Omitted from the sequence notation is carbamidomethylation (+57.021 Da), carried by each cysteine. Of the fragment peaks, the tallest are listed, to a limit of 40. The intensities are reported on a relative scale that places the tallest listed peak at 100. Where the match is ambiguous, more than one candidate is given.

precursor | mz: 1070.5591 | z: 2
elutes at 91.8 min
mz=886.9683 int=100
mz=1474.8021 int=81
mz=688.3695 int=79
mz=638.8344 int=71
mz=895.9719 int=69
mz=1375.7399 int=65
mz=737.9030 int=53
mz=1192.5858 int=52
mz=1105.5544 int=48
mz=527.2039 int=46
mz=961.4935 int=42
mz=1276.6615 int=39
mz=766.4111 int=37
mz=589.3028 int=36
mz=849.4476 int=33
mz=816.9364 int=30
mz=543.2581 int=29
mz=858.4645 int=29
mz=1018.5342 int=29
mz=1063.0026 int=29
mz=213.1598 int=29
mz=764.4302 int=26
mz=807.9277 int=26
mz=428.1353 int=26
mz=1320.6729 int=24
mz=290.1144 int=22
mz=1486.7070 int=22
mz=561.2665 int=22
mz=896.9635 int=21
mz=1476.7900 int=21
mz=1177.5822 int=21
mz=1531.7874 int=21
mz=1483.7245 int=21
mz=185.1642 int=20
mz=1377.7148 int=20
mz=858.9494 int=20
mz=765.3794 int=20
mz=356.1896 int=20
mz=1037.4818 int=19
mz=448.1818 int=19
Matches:
  VLVDNLHDRDVVVGTTGMLS: 99%
Chemical formula: C91H154N26O31S; Monoisotopic mass: 2139.0994 Da; Precursor error: +2.0 ppm; Explained intensity: 62%; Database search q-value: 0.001; Source protein: 2-hydroxyacyl-CoA lyase 2 (NEMVEDRAFT_v1g168076, A7S9N4); Protein positions: 263-282; Protein's organism: Nematostella vectensis; Residues the ladder does not order: V1-L2, V3-D10, T16-G17, L19-S20
Peak labels: 765.3794 y8, 213.1598 b2 +VL, 1177.5822 b10, 589.3028 b10^2, 1276.6615 b11 +V, 638.8344 b11^2, 1375.7399 b12 +V, 688.3695 b12^2, 1474.8021 b13 +V, 737.9030 b13^2, 766.4111 b14^2 +G, 816.9364 b15^2 +T, 895.9719 b17^2 +TG, 961.4935 b18^2 +M, 807.9277 b15-18^2, 858.4645 b16-18^2, 858.9494 b16-17^2, 886.9683 b17-18^2, 185.1642 a2, 290.1144 TGM internal

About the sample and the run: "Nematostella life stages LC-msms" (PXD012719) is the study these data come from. The material is from Nematostella vectensis. Cleavage enzyme: trypsin. Which instrument and fragmentation? Q Exactive and HCD.